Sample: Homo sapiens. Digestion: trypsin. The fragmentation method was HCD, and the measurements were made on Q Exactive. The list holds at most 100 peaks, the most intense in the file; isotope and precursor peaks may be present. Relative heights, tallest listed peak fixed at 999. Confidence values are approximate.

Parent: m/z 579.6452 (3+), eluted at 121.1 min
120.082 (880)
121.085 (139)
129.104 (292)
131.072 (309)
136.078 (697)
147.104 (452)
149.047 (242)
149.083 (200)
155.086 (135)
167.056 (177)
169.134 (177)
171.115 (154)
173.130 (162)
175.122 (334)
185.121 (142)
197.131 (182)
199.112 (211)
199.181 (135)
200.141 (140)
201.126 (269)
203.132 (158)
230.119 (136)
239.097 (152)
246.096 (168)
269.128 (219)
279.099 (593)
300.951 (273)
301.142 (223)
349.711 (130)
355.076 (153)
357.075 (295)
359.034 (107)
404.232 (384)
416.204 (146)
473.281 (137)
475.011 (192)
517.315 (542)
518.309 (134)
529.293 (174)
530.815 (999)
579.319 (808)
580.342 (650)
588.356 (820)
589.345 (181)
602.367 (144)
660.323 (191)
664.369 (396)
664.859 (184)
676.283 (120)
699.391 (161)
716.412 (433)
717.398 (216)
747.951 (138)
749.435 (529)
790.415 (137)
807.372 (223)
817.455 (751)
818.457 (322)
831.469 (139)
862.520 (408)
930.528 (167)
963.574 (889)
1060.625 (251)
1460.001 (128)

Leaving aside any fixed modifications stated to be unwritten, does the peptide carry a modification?
None.

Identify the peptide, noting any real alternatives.
YDLPGNFLTQALTQR
Match confidence: secure, 99%
Lower-ranked matches: none

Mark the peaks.
imm(F) at 120.08, y(5) at 588.36, y(7) at 817.46, imm(Y) at 136.08, b(2) at 279.10, y(4) at 517.32, y(6) at 716.41, y(12)-H2O++ at 664.37, y(3) at 404.23, y(1) at 175.12, y(7) 13C at 818.46, b(7) at 807.37, internal PGN at 269.13, y(12)-NH3++ at 664.86, y(8) at 930.53, y(6)-NH3 at 699.39, imm(F) 13C at 121.09